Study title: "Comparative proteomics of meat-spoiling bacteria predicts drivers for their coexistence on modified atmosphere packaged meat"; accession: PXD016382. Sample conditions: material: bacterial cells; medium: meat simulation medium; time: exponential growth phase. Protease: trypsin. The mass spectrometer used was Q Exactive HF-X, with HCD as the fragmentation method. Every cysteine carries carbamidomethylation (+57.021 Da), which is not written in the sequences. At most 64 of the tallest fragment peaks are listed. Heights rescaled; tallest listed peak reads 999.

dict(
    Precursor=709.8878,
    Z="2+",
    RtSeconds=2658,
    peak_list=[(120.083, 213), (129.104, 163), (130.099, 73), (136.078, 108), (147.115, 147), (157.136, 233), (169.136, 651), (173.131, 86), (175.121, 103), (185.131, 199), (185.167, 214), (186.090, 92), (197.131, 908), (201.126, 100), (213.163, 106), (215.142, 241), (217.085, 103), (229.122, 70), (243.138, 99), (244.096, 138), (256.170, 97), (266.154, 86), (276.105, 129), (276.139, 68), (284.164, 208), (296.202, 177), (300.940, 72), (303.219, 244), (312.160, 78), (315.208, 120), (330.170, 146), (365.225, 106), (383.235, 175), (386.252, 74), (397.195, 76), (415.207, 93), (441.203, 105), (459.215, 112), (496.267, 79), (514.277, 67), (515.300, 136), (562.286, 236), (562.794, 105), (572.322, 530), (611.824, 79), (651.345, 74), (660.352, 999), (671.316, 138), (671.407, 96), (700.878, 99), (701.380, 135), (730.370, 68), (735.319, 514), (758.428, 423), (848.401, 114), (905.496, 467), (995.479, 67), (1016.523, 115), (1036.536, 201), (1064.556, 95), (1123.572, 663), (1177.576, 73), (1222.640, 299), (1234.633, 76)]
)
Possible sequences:
1) VPVSMFSVGPDRK [0.99]
Modifications: none; Elemental formula: C63H103N17O18S; Precursor error: +15.7 ppm; Intensity explained: 64%; Cleavages seen: 10 of 12; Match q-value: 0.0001; From protein: Adenylosuccinate synthetase (purA, A0A1D2LGJ9); Stretches of unproven order: S7-V8, P10-D11
Interpreted peaks:
120.083,F immonium
129.104,y_1-H2O
147.115,y_1
169.136,a_2
197.131,b_2
266.154,int. PVS-H2O
284.164,int. PVS
296.202,b_3
303.219,y_2
365.225,b_4-H2O
383.235,b_4
415.207,int. PVSM
496.267,b_5-H2O
514.277,b_5
515.300,y_4
562.286,y_10²⁺
572.322,y_5
611.824,y_11²⁺
651.345,y_12-H2O²⁺
660.352,y_12²⁺
700.878,precursor-H2O²⁺
701.380,precursor-NH3²⁺
730.370,b_7-H2O
758.428,y_7
905.496,y_8
1036.536,y_9
1123.572,y_10
1222.640,y_11